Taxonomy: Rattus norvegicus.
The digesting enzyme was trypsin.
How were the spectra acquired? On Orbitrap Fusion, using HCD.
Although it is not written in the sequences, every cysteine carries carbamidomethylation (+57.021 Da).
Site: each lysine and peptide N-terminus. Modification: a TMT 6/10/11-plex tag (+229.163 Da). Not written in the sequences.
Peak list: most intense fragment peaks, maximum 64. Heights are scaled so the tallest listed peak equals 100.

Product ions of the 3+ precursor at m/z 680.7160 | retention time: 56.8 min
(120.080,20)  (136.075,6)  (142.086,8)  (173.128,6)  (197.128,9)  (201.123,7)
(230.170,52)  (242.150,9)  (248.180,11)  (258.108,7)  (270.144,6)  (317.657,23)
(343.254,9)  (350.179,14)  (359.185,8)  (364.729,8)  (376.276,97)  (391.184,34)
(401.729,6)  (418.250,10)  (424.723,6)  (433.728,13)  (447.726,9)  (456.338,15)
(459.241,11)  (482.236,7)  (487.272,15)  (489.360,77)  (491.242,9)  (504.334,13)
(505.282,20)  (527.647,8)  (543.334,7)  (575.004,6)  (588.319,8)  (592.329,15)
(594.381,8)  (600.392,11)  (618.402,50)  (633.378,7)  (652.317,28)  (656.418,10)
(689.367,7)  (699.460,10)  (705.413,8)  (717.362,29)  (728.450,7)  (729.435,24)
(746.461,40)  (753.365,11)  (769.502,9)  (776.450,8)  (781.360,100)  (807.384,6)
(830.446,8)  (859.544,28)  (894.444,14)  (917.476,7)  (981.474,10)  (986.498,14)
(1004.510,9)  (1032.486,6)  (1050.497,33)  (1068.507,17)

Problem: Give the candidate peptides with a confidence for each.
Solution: TSSM[+15.9949]EISSILQELK
Probability correct: 99%

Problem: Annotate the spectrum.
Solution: 376.276 y1 +K; 489.360 y2 +L; 618.402 y3 +E; 746.461 y4 +Q; 859.544 y5 +L; 418.250 b2 +TS; 505.282 b3 +S; 652.317 b4 +M[+15.9949]; 781.360 b5 +E; 894.444 b6 +I; 981.474 b7 +S; 1068.507 b8 +S; 600.392 y3-H2O; 728.450 y4-H2O; 729.435 y4-NH3; 364.729 y4-H2O^2; 487.272 b3-H2O; 588.319 b4-CH4SO; 717.362 b5-CH4SO; 830.446 b6-CH4SO; 917.476 b7-CH4SO; 1004.510 b8-CH4SO; 1050.497 b8-H2O; 753.365 a5; 173.128 IS-CO internal; 201.123 IS internal; 242.150 LQ internal; 258.108 QE internal; 230.170 cleaved tag

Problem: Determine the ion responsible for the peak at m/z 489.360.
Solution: Ion y2 is the peak at m/z 489.360: the last 2 residues (LK), charge 1+.